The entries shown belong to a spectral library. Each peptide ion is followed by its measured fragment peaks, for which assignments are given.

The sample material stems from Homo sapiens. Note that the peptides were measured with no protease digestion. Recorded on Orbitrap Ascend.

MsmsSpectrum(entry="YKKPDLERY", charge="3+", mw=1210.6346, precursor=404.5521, m_z=[110.071, 113.060, 115.086, 119.049, 120.081, 123.044, 127.087, 129.102, 133.086, 136.076, 147.044, 157.086, 157.109, 165.055, 166.086, 175.088, 175.098, 175.119, 182.081, 185.081, 207.113, 219.122, 222.160, 240.171, 247.144, 257.198, 261.133, 263.150, 271.123, 276.997, 288.150, 292.166, 293.150, 304.162, 305.859, 310.176, 316.673, 333.135, 333.887, 338.182, 351.143, 351.201, 352.696, 371.580, 379.215, 396.698, 398.749, 401.222, 443.262, 460.233, 467.225, 471.231, 480.280, 488.229, 493.291, 494.304, 504.760, 507.293, 515.755, 518.240, 546.234, 553.264, 561.276, 571.278, 574.332, 580.309, 586.258, 589.277, 617.271, 629.326, 661.365, 671.348, 682.320, 695.337, 699.342, 700.279, 717.303, 785.363, 792.389, 795.352, 802.390, 813.360, 830.384, 856.407, 915.564, 920.482, 943.560, 991.491, 1002.593, 1012.577, 1030.588, 1031.562, 1048.581, 1111.723, 1122.526, 1139.553, 1143.949, 1166.620, 1194.615, 1211.636], rel=[50, 47, 21, 96, 273, 49, 167, 799, 92, 999, 61, 50, 24, 155, 38, 23, 82, 22, 229, 21, 28, 19, 23, 32, 43, 47, 79, 22, 25, 23, 20, 31, 30, 27, 46, 131, 46, 27, 28, 51, 28, 61, 22, 38, 26, 77, 86, 23, 38, 27, 119, 20, 44, 26, 33, 19, 24, 22, 30, 24, 35, 27, 24, 25, 46, 260, 22, 49, 63, 71, 46, 32, 22, 120, 53, 23, 30, 75, 735, 23, 68, 96, 59, 19, 287, 264, 123, 45, 191, 220, 160, 47, 454, 202, 115, 82, 27, 103, 117, 312], ion=["", "", "", "", "", "", "", "", "", "Y immonium", "", "", "", "", "", "", "", "", "y1+", "", "", "", "", "", "", "", "", "", "", "", "", "b2+", "", "", "", "", "b5++", "", "", "y2+", "", "", "", "", "", "y6++", "", "", "", "", "y3+", "", "", "", "", "", "", "", "", "", "", "", "", "", "", "y4+", "", "", "", "", "", "", "", "y5+", "", "", "", "", "y6+", "", "", "", "", "", "", "y7+", "", "", "", "", "", "y8-NH3+", "y8+", "", "", "", "", "", "", "precursor+"])
Match confidence: 99%

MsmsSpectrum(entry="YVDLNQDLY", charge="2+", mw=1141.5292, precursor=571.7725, m_z=[119.049, 120.081, 123.044, 129.102, 135.035, 136.076, 147.044, 165.055, 166.086, 173.129, 182.081, 183.113, 201.124, 226.082, 227.066, 228.134, 229.119, 231.098, 233.165, 235.130, 235.144, 243.109, 244.093, 249.160, 263.139, 294.145, 295.165, 324.084, 331.202, 339.166, 340.124, 341.110, 343.161, 345.146, 356.192, 357.177, 358.136, 361.140, 378.166, 392.182, 393.670, 400.220, 416.180, 424.692, 437.168, 442.232, 446.228, 454.193, 457.207, 463.256, 471.220, 474.235, 477.235, 491.251, 503.214, 520.242, 551.208, 552.193, 560.273, 563.275, 569.220, 586.247, 588.268, 599.245, 600.229, 605.294, 617.257, 622.319, 634.284, 668.289, 685.314, 688.326, 698.314, 699.296, 715.258, 715.336, 716.324, 733.352, 733.968, 734.340, 765.358, 778.355, 799.431, 813.346, 814.326, 830.367, 831.354, 845.370, 848.379, 853.716, 862.399, 865.332, 915.457, 916.439, 926.439, 943.455, 944.437, 961.461, 962.480, 977.466], rel=[133, 121, 90, 49, 22, 999, 97, 635, 42, 30, 919, 24, 217, 81, 18, 20, 65, 35, 29, 21, 369, 87, 51, 76, 119, 20, 135, 55, 18, 21, 18, 83, 59, 18, 20, 28, 220, 17, 436, 41, 21, 16, 45, 19, 48, 19, 21, 53, 25, 94, 193, 19, 17, 165, 25, 29, 23, 28, 31, 23, 98, 215, 54, 19, 20, 157, 32, 34, 30, 24, 23, 25, 21, 19, 20, 17, 110, 100, 19, 22, 20, 29, 49, 35, 124, 50, 130, 53, 677, 18, 29, 115, 65, 26, 44, 35, 98, 64, 74, 27], ion=["", "", "", "", "", "Y immonium", "", "", "", "", "y1+", "", "int DL-CO", "", "", "int LN", "int DL", "", "", "", "a2+", "int NQ", "int QD", "", "b2+", "", "y2+", "", "", "", "", "", "int DLN", "", "int LNQ", "int QDL", "int NQD", "", "b3+", "y3-H2O+", "", "", "", "", "", "int VDLN", "", "", "", "a4+", "int DLNQ", "", "", "b4+", "", "y4-H2O+", "", "", "", "", "", "", "b5-NH3+", "", "", "b5+", "", "", "y5-H2O+", "", "", "", "", "", "", "b6-H2O+", "b6-NH3+", "b6+", "", "", "", "", "", "", "", "b7-H2O+", "b7-NH3+", "", "b7+", "", "y7-H2O+", "", "", "", "", "b8-H2O+", "b8-NH3+", "b8+", "", ""])
Match confidence: 99%